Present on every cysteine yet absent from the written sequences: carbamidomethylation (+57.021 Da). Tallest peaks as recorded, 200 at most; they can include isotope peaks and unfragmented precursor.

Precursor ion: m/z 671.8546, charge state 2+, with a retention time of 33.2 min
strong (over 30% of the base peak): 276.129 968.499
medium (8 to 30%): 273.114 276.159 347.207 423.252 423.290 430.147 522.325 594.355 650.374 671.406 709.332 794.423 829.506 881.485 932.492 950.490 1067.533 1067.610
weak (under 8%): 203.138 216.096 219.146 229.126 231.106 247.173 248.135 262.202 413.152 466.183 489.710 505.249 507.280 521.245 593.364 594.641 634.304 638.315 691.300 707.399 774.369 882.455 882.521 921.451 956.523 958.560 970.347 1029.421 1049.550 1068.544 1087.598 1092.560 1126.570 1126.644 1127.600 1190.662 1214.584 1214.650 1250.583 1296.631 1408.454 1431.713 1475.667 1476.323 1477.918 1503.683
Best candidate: AGFVSSSNAVYIK 99%
Modified residues: none; Formula: C61H95N15O19; Calculated monoisotopic mass: 1341.6929 Da; Share of listed intensity explained: 46%; Cleavages seen: 9 of 12; From protein: Germin-like protein (COLO4_30755, A0A1R3H6Z9); Residues: 119-131; Species: Corchorus olitorius; Order not shown by the fragments: A1-G2, Y11-K13
Matched peaks:
423.252 → y3+
522.325 → y4+
593.364 → y5+
707.399 → y6+
794.423 → y7+
881.485 → y8+
968.499 → y9+
1067.610 → y10+
1214.650 → y11+
276.129 → b3+
950.490 → y9-H2O+
1049.550 → y10-H2O+
248.135 → a3+
273.114 → int(SNA)

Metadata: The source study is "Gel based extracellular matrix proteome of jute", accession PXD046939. Organism: Corchorus olitorius. Seedling ECM isolated by grinding, washing, CaCl2 extraction, filtration, concentration and dialysis; 1-D SDS-PAGE, Coomassie staining, in-gel trypsin digestion of bands; Eksigent nanoLC C18 on TripleTOF 6600, positive IDA mode. Protease: trypsin. Acquisition was done on TripleTOF 6600.